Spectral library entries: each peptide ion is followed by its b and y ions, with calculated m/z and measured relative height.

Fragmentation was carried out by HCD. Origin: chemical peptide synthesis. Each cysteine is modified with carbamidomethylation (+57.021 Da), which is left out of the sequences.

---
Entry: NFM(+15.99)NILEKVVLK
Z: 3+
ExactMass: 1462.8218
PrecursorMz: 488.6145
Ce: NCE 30
mz: [147.11, 229.67, 260.20, 262.12, 293.72, 358.24, 359.27, 409.15, 414.78, 458.33, 471.32, 523.20, 528.34, 586.43, 601.86, 636.28, 675.40, 715.47, 828.56, 878.41, 941.64, 1055.68]
intensity: [40, 2, 38, 12, 6, 6, 21, 8, 20, 22, 11, 4, 46, 21, 100, 10, 38, 35, 52, 2, 8, 8]
ion: ["y1", "y4^2", "y2", "b2", "y5^2", "y6^2", "y3", "b3", "y7^2", "y4", "y8^2", "b4", "y9^2", "y5", "y10^2", "b5", "y11^2", "y6", "y7", "b7", "y8", "y9"]

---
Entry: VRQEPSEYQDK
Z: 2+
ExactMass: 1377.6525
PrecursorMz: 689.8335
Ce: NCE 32
mz: [147.11, 256.18, 262.14, 305.67, 384.24, 390.20, 413.71, 495.24, 513.28, 553.26, 559.27, 610.33, 616.78, 640.30, 682.30, 697.36, 769.34, 826.41, 866.39, 989.47, 995.43, 1117.53, 1123.49, 1232.55]
intensity: [45, 12, 66, 2, 6, 18, 7, 9, 53, 34, 2, 5, 3, 2, 15, 13, 3, 100, 35, 48, 3, 46, 4, 48]
ion: ["y1", "b2", "y2", "b5^2", "b3", "y3", "b7^2", "b8^2", "b4", "y4", "b9^2", "b5", "b10^2", "y10^2", "y5", "b6", "y6", "b7", "y7", "b8", "y8", "b9", "y9", "b10"]

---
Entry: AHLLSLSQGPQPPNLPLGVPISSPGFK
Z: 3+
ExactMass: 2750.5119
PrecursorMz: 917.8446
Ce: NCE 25
mz: [147.11, 209.10, 294.18, 322.19, 416.73, 435.27, 448.26, 454.25, 466.27, 502.78, 522.30, 535.29, 551.32, 566.81, 599.85, 615.34, 622.32, 635.39, 656.39, 663.86, 720.88, 722.42, 735.40, 761.94, 777.43, 810.46, 825.95, 832.46, 850.48, 874.49, 882.49, 907.50, 911.00, 923.02, 931.52, 951.53, 960.54, 988.55, 1004.55, 1015.56, 1059.07, 1065.61, 1101.63, 1115.62, 1132.61, 1159.13, 1198.68, 1229.66, 1229.68, 1311.77, 1425.81, 1440.76, 1522.86, 1553.84, 1619.92, 1920.07]
intensity: [1, 4, 1, 6, 9, 5, 7, 1, 1, 1, 3, 2, 1, 5, 20, 4, 4, 6, 3, 1, 8, 5, 1, 2, 34, 100, 2, 53, 7, 1, 3, 8, 4, 2, 3, 6, 7, 11, 1, 1, 1, 1, 3, 2, 39, 1, 37, 1, 1, 2, 1, 2, 4, 8, 3, 1]
ion: ["y1", "b2", "y2", "b3", "y8^2", "b4", "y4", "b9^2", "y9^2", "b10^2", "b5", "y5", "y11^2", "b11^2", "y12^2", "b12^2", "y6", "b6", "y13^2", "b13^2", "b14^2", "b7", "y7", "y15^2", "b15^2", "y16^2", "b16^2", "y8", "b8", "y17^2", "b17^2", "b9", "b18^2", "y18^2", "y9", "y19^2", "b19^2", "y10", "b10", "y20^2", "y21^2", "b21^2", "y11", "y22^2", "b11", "y23^2", "y12", "b12", "b25^2", "y13", "y14", "b14", "y15", "b15", "y16", "b19"]

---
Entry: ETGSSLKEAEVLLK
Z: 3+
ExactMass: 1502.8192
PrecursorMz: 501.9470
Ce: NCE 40
mz: [147.11, 187.14, 260.20, 373.28, 465.29, 472.35, 521.83, 601.39, 637.37, 672.43, 801.47, 929.57]
intensity: [100, 8, 67, 35, 21, 25, 6, 10, 18, 16, 39, 13]
ion: ["y1", "y3^2", "y2", "y3", "y8^2", "y4", "y9^2", "y5", "y12^2", "y6", "y7", "y8"]

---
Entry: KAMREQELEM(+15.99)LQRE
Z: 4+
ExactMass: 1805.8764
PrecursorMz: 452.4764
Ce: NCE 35
mz: [148.06, 200.14, 273.16, 304.16, 308.67, 346.67, 372.69, 432.22, 437.22, 493.76, 536.59, 545.30, 558.28, 631.80, 692.34, 744.38, 830.42, 873.42, 986.51, 1115.55]
intensity: [14, 1, 2, 22, 1, 1, 7, 100, 42, 38, 1, 57, 37, 4, 9, 3, 2, 11, 3, 1]
ion: ["y1", "b2", "y4^2", "y2", "b5^2", "y5^2", "b6^2", "y3", "b7^2", "b8^2", "y12^3", "y4", "b9^2", "b10^2", "y5", "b6", "b13^2", "b7", "b8", "b9"]